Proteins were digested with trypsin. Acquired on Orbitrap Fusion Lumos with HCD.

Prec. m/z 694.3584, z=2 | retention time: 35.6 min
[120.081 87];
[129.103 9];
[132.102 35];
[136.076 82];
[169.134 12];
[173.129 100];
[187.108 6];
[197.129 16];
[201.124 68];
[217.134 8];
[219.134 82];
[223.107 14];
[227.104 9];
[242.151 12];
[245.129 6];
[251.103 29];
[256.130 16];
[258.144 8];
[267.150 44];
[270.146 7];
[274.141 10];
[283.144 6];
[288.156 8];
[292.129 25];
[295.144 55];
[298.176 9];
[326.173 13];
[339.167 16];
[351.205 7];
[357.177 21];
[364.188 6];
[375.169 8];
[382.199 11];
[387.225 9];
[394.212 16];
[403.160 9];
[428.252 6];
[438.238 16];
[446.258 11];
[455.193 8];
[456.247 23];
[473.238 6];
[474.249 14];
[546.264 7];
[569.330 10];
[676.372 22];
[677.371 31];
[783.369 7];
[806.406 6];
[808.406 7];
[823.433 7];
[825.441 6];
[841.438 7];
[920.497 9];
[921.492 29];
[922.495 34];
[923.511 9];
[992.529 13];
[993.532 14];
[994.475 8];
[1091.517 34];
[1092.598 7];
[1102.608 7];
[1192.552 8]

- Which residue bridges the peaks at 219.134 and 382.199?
  The interval measures 163.065 and matches tyrosine (Y), residue mass 163.063.

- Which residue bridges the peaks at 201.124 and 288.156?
  Difference 87.032, in line with serine (S) (residue mass 87.032).

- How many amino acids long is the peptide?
  13 amino acid residues.

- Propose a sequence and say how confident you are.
  TVSSVLQSGFYSL - 0.99

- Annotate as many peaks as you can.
  132.102	y1
219.134	y2
382.199	y3
201.124	b2
288.156	b3
364.188	y3-H2O
783.369	y7-H2O
270.146	b3-H2O
357.177	b4-H2O
456.247	b5-H2O
569.330	b6-H2O
841.438	b9-H2O
173.129	a2
187.108	internal VS
223.107	internal YS-CO
242.151	internal LQ
251.103	internal YS
256.130	internal VSS-H2O
274.141	internal VSS
292.129	internal SGF
387.225	internal SSVL
428.252	internal SVLQ
455.193	internal SGFY
120.081	imm(F)
136.076	imm(Y)